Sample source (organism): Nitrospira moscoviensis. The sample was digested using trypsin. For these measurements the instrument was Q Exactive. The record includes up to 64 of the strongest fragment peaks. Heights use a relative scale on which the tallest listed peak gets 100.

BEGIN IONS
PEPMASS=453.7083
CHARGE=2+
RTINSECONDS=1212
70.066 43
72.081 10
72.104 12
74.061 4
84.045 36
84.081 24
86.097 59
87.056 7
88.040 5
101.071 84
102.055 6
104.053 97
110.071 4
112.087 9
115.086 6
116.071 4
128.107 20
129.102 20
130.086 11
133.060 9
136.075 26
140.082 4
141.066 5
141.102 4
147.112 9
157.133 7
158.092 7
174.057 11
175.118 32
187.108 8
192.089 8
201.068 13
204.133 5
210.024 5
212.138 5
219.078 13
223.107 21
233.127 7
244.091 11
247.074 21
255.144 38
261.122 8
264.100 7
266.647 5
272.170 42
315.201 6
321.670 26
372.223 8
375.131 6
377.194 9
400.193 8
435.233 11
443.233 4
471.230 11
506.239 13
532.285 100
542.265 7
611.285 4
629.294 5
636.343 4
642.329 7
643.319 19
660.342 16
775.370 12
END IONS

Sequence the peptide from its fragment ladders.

Precursor m/z 453.7083 at 2+ works out to 905.402 Da neutral mass.

In the y series, reading runs from the C-terminus and begins at water plus a proton (19.018):
y1 175.118: +156.100 = R
y2 272.170: +97.052 = P
y3 435.233: +163.063 = Y
y4 532.285: +97.052 = P
y5 660.342: +128.057 = Q
y6 775.370: +115.028 = D
Difference between MH+ and the last y ion: 131.04 = M

b ions, from the N-terminus, starting at a proton (1.007):
b2 247.074: +246.067 = maybe D + M; order not shown
b3 375.131: +128.057 = Q

Peptide matched to the spectrum: MDQPYPR, computed mass 905.407 Da.

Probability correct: 0.99
Peak labels:
mz,ion
175.12,y1
272.17,y2
435.23,y3
532.29,y4
266.65,y4^2
660.34,y5
775.37,y6
247.07,b2
375.13,b3
158.09,y1-17
255.14,y2-17
643.32,y5-17
219.08,a2
233.13,internal-PY-28
244.09,internal-DQ
261.12,internal-PY
70.07,imm P
84.05,imm Q-17
88.04,imm D
101.07,imm Q
104.05,imm M
112.09,imm R-17
136.08,imm Y
Apparently also in the isolation window: RDQAASNLEMAR (3+, m/z 454.55): y3 377.19, b3 400.19, b4 471.23, y4 506.24, b5 542.27, b6 629.29